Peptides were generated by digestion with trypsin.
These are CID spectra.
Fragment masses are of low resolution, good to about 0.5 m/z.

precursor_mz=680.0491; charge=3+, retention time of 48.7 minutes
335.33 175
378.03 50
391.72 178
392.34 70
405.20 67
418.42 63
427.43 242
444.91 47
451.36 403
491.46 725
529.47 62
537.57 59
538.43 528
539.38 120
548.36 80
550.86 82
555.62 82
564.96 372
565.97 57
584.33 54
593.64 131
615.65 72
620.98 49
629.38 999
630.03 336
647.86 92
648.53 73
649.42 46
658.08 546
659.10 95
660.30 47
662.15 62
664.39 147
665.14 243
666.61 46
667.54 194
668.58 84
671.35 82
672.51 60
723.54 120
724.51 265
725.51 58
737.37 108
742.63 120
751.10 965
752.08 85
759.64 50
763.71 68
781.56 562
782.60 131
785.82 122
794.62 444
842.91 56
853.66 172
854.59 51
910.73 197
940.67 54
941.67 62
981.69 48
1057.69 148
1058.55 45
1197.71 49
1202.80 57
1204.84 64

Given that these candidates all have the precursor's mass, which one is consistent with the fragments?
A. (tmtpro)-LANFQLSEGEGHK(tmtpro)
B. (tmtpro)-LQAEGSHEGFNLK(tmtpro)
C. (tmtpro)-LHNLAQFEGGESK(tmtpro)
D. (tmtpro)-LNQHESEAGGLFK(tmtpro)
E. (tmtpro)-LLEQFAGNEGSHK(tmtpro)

Candidate C, (tmtpro)-LHNLAQFEGGESK(tmtpro).

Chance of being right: 99%
Ions assigned: y1 = 451.36 | y2 = 538.43 | y3 = 667.54 | y4 = 724.51 | y5 = 781.56 | y6 = 910.73 | y7 = 1057.69 | y7(2+) = 529.47 | y8(2+) = 593.64 | y11(2+) = 742.63 | b1 = 418.42 | b3(2+) = 335.33 | b5 = 853.66 | b5(2+) = 427.43 | b6 = 981.69 | b6(2+) = 491.46 | b7(2+) = 564.96 | b9(2+) = 658.08 | b11(2+) = 751.10 | b12(2+) = 794.62 | b4(2+) or y5(2+) = 391.72 | y2+i = 539.38 | y3+i = 668.58 | y4+i = 725.51 | b5+i = 854.59 | y7+i = 1058.55